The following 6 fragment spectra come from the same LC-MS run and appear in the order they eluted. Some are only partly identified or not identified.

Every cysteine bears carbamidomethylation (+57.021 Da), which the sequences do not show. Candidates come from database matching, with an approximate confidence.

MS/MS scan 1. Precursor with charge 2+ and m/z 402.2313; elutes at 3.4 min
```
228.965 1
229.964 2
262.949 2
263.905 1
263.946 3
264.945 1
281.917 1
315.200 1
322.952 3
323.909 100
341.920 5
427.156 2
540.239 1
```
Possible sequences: {"SSHDLLK(+4)": "fair"}
Labelled peaks:
```
228.965 1 unassigned
229.964 2 unassigned
262.949 2 unassigned
263.905 1 unassigned
263.946 3 unassigned
264.945 1 unassigned
281.917 1 unassigned
315.200 1 y_5(2+)
322.952 3 unassigned
323.909 100 unassigned
341.920 5 unassigned
427.156 2 b_4
540.239 1 b_5
```

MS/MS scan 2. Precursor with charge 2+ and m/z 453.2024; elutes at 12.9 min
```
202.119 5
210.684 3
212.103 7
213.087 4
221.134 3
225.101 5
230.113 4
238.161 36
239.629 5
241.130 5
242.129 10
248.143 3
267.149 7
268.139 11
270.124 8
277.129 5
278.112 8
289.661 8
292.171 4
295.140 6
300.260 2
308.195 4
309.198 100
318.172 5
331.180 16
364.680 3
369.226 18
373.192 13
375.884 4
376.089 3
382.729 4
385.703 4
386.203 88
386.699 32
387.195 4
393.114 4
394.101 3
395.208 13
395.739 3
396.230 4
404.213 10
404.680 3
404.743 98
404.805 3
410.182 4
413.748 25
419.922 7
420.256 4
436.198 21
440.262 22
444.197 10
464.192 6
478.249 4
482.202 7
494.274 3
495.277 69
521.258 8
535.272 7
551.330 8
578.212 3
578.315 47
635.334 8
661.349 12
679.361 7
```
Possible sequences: {"QTT(ph)WAGR(+6)": "firm"}
Labelled peaks:
```
202.119 5 a_2
210.684 3 unassigned
212.103 7 b_2-H2O
213.087 4 b_2-NH3
221.134 3 y_2-NH3
225.101 5 unassigned
230.113 4 b_2
238.161 36 y_2
239.629 5 y_4-NH3(2+)
241.130 5 unassigned
242.129 10 unassigned
248.143 3 y_4(2+)
267.149 7 unassigned
268.139 11 unassigned
270.124 8 unassigned
277.129 5 unassigned
278.112 8 unassigned
289.661 8 y_5-H3PO4(2+)
292.171 4 y_3-NH3
295.140 6 unassigned
300.260 2 unassigned
308.195 4 unassigned
309.198 100 y_3
318.172 5 unassigned
331.180 16 unassigned
364.680 3 unassigned
369.226 18 unassigned
373.192 13 unassigned
375.884 4 unassigned
376.089 3 unassigned
382.729 4 unassigned
385.703 4 unassigned
386.203 88 unassigned
386.699 32 unassigned
387.195 4 unassigned
393.114 4 b_3-H2O
394.101 3 b_3-NH3
395.208 13 unassigned
395.739 3 unassigned
396.230 4 unassigned
404.213 10 prec-H3PO4(2+)
404.680 3 unassigned
404.743 98 unassigned
404.805 3 unassigned
410.182 4 unassigned
413.748 25 unassigned
419.922 7 unassigned
420.256 4 unassigned
436.198 21 unassigned
440.262 22 unassigned
444.197 10 prec-H2O(2+)
464.192 6 unassigned
478.249 4 y_4-NH3
482.202 7 unassigned
494.274 3 unassigned
495.277 69 y_4
521.258 8 unassigned
535.272 7 unassigned
551.330 8 unassigned
578.212 3 unassigned
578.315 47 y_5-H3PO4
635.334 8 unassigned
661.349 12 unassigned
679.361 7 y_6-H3PO4
```

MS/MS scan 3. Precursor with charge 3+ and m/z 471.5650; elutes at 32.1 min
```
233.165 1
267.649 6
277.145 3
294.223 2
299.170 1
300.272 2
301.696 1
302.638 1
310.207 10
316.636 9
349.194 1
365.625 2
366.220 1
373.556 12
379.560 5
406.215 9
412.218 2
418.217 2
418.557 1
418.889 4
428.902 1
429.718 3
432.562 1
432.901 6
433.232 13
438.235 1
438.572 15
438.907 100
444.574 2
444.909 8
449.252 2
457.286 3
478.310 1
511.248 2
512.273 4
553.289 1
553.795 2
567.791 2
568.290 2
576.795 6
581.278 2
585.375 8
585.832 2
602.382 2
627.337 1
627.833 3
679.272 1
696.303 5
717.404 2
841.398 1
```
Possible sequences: {"R(+6)EGS(ph)YDR(+6)YLR(+6)": "firm"}
Labelled peaks:
```
233.165 1 unassigned
267.649 6 unassigned
277.145 3 unassigned
294.223 2 y_2
299.170 1 unassigned
300.272 2 unassigned
301.696 1 y_4-NH3(2+)
302.638 1 unassigned
310.207 10 y_4(2+)
316.636 9 unassigned
349.194 1 b_3
365.625 2 unassigned
366.220 1 unassigned
373.556 12 unassigned
379.560 5 unassigned
406.215 9 unassigned
412.218 2 unassigned
418.217 2 b_4-H3PO4
418.557 1 unassigned
418.889 4 unassigned
428.902 1 unassigned
429.718 3 b_7-H3PO4(2+)
432.562 1 unassigned
432.901 6 unassigned
433.232 13 unassigned
438.235 1 unassigned
438.572 15 unassigned
438.907 100 prec-H3PO4(3+)
444.574 2 unassigned
444.909 8 unassigned
449.252 2 y_6(2+)
457.286 3 y_3
478.310 1 unassigned
511.248 2 b_8-H3PO4(2+)
512.273 4 y_8-H3PO4(2+)
553.289 1 unassigned
553.795 2 unassigned
567.791 2 b_9-H3PO4(2+)
568.290 2 b_9-H3PO4(2+) 13C
576.795 6 y_9-H3PO4(2+)
581.278 2 b_5-H3PO4
585.375 8 unassigned
585.832 2 unassigned
602.382 2 y_4-NH3
627.337 1 unassigned
627.833 3 unassigned
679.272 1 unassigned
696.303 5 b_6-H3PO4
717.404 2 y_5-NH3
841.398 1 unassigned
```

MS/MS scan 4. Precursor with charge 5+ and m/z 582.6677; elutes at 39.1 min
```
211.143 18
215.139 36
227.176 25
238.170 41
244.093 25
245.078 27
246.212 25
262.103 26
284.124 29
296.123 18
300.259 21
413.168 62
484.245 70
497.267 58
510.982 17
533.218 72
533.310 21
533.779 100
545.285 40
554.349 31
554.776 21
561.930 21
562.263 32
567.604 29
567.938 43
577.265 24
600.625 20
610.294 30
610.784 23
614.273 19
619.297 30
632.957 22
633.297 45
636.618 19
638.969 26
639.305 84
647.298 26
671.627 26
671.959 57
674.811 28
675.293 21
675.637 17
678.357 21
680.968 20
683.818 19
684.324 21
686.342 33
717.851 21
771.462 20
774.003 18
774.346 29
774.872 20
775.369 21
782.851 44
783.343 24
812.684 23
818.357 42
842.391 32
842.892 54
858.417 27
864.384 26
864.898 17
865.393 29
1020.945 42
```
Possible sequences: {"LLK(+4)PGEEPSEYT(ph)DEEDTK(+4)DHNK(+4)QD": "fair", "LLK(+4)PGEEPS(ph)EYTDEEDTK(+4)DHNK(+4)QD": "speculative", "LLK(+4)PGEEPSEYTDEEDT(ph)K(+4)DHNK(+4)QD": "speculative"}
Labelled peaks, taking the likeliest candidate:
```
211.143 18 unassigned
215.139 36 unassigned
227.176 25 b_2
238.170 41 unassigned
244.093 25 y_2-H2O
245.078 27 y_2-NH3
246.212 25 unassigned
262.103 26 y_2
284.124 29 internal-PGE
296.123 18 unassigned
300.259 21 unassigned
413.168 62 internal-PGEE
484.245 70 unassigned
497.267 58 y_8(2+)
510.982 17 unassigned
533.218 72 unassigned
533.310 21 unassigned
533.779 100 unassigned
545.285 40 unassigned
554.349 31 unassigned
554.776 21 y_9(2+)
561.930 21 unassigned
562.263 32 unassigned
567.604 29 unassigned
567.938 43 unassigned
577.265 24 unassigned
600.625 20 unassigned
610.294 30 y_10-H2O(2+)
610.784 23 y_10-NH3(2+)
614.273 19 unassigned
619.297 30 y_10(2+)
632.957 22 unassigned
633.297 45 unassigned
636.618 19 unassigned
638.969 26 unassigned
639.305 84 unassigned
647.298 26 unassigned
671.627 26 unassigned
671.959 57 unassigned
674.811 28 y_11-H2O(2+)
675.293 21 unassigned
675.637 17 unassigned
678.357 21 unassigned
680.968 20 unassigned
683.818 19 y_11(2+)
684.324 21 y_11(2+) 13C
686.342 33 unassigned
717.851 21 unassigned
771.462 20 b_7
774.003 18 unassigned
774.346 29 unassigned
774.872 20 unassigned
775.369 21 unassigned
782.851 44 y_13-H3PO4(2+)
783.343 24 unassigned
812.684 23 unassigned
818.357 42 unassigned
842.391 32 unassigned
842.892 54 unassigned
858.417 27 unassigned
864.384 26 y_14-H3PO4(2+)
864.898 17 unassigned
865.393 29 unassigned
1020.945 42 y_17-H3PO4(2+)
```

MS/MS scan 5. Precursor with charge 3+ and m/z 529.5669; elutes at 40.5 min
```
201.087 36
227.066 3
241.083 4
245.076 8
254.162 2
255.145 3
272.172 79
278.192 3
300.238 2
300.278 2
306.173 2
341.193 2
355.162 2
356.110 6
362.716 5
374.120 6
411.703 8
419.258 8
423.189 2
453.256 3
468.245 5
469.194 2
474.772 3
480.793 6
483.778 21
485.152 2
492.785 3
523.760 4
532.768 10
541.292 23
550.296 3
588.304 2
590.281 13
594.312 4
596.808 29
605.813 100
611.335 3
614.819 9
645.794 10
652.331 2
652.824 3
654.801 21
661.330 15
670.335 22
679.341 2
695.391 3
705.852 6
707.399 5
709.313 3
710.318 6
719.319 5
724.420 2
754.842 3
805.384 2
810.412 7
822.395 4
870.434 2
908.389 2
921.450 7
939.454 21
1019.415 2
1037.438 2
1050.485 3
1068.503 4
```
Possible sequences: none found

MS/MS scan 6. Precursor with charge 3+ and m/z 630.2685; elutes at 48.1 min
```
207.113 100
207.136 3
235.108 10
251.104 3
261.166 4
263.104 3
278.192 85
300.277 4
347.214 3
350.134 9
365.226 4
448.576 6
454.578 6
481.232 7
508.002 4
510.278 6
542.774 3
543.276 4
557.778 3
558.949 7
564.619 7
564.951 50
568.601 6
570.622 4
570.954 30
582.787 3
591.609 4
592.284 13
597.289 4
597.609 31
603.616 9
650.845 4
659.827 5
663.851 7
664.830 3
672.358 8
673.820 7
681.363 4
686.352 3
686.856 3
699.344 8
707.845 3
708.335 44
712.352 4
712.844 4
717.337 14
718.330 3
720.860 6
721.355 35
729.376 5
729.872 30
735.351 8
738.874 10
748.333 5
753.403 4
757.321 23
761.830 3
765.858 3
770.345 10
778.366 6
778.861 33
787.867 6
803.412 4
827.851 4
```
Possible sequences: {"SFDYNYR(+6)R(+6)S(ph)YS(ph)PR(+6)": "firm"}
Labelled peaks:
```
207.113 100 a_2
207.136 3 unassigned
235.108 10 b_2
251.104 3 unassigned
261.166 4 y_2-NH3
263.104 3 internal-FD
278.192 85 y_2
300.277 4 unassigned
347.214 3 y_3-H3PO4
350.134 9 b_3
365.226 4 unassigned
448.576 6 unassigned
454.578 6 unassigned
481.232 7 unassigned
508.002 4 unassigned
510.278 6 y_4-H3PO4
542.774 3 unassigned
543.276 4 unassigned
557.778 3 b_8(2+)
558.949 7 unassigned
564.619 7 unassigned
564.951 50 unassigned
568.601 6 unassigned
570.622 4 unassigned
570.954 30 unassigned
582.787 3 unassigned
591.609 4 unassigned
592.284 13 b_9-H3PO4(2+)
597.289 4 unassigned
597.609 31 prec-H3PO4(3+)
603.616 9 unassigned
650.845 4 unassigned
659.827 5 unassigned
663.851 7 unassigned
664.830 3 unassigned
672.358 8 unassigned
673.820 7 b_10-H3PO4(2+)
681.363 4 unassigned
686.352 3 unassigned
686.856 3 unassigned
699.344 8 unassigned
707.845 3 unassigned
708.335 44 unassigned
712.352 4 unassigned
712.844 4 unassigned
717.337 14 unassigned
718.330 3 unassigned
720.860 6 unassigned
721.355 35 y_10-H3PO4(2+)
729.376 5 unassigned
729.872 30 unassigned
735.351 8 unassigned
738.874 10 unassigned
748.333 5 unassigned
753.403 4 unassigned
757.321 23 b_11-H3PO4(2+)
761.830 3 y_10-NH3(2+)
765.858 3 unassigned
770.345 10 unassigned
778.366 6 unassigned
778.861 33 y_11-H3PO4(2+)
787.867 6 unassigned
803.412 4 unassigned
827.851 4 y_11(2+)
```

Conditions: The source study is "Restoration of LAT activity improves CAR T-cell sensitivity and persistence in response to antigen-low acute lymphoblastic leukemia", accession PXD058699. The sample material stems from Homo sapiens. Sample details: strain: Jurkat (CD22BBz CAR clone) co-incubated with NALM6; material: cells; time: 15 min co-incubation; extract: phosphopeptides (TiO2 and Fe-NTA enrichment); fraction: high pH fraction 5. Digestion: trypsin. The mass spectrometer used was Q Exactive HF-X, with HCD as the fragmentation method.